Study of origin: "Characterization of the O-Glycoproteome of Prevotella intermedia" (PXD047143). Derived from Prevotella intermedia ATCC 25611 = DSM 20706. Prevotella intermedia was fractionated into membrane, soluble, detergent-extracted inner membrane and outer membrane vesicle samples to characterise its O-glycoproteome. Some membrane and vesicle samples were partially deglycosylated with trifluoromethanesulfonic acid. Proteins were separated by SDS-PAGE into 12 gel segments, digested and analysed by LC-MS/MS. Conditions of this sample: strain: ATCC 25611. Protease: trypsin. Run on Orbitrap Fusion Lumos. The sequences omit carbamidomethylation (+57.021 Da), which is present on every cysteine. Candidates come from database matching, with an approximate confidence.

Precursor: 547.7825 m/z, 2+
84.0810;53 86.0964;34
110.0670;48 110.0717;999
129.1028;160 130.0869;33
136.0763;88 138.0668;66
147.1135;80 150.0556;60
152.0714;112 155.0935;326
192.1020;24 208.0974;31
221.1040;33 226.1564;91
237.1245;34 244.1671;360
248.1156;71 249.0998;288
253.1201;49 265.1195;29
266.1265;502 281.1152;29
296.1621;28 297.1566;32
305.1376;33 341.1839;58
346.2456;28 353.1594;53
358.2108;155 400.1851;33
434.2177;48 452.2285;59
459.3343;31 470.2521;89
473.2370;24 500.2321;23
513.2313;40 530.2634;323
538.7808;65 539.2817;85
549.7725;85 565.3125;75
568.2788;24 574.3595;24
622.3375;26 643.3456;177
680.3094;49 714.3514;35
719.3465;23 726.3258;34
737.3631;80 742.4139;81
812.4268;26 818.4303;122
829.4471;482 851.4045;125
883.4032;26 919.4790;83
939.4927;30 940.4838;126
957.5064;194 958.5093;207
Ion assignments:
| m/z | ion |
|---|---|
| 147.1135 | y1 |
| 244.1671 | y2 |
| 358.2108 | y3 |
| 473.2370 | y4 |
| 530.2634 | y5 |
| 643.3456 | y6 |
| 742.4139 | y7 |
| 829.4471 | y8 |
| 957.5064 | y9 |
| 266.1265 | b2 |
| 353.1594 | b3 |
| 452.2285 | b4 |
| 565.3125 | b5 |
| 622.3375 | b6 |
| 737.3631 | b7 |
| 851.4045 | b8 |
| 129.1028 | y1-H2O |
| 130.0869 | y1-NH3 |
| 226.1564 | y2-H2O |
| 341.1839 | y3-NH3 |
| 513.2313 | y5-NH3 |
| 812.4268 | y8-NH3 |
| 939.4927 | y9-H2O |
| 940.4838 | y9-NH3 |
| 470.2521 | y9-H2O²⁺ |
| 248.1156 | b2-H2O |
| 249.0998 | b2-NH3 |
| 434.2177 | b4-H2O |
| 719.3465 | b7-H2O |
| 538.7808 | prec-H2O²⁺ |
| 400.1851 | int. IGDN |
| 84.0810 | imm. K-NH3 |
| 86.0964 | imm. L/I |
| 110.0717 | imm. H |
| 539.2817 | prec-H2O²⁺ iso1 |
| 958.5093 | y9 iso1 |
Best candidate: HQSVIGDNPK (prob. 99%)
Modified residues: none
Formula: C46H75N15O16
Monoisotopic mass: 1093.5516 Da
Share of listed intensity explained: 77%
Bonds covered: 9 of 9
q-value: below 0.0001
Neutral mass: 1093.550 Da
Order not fixed by the main ion series: none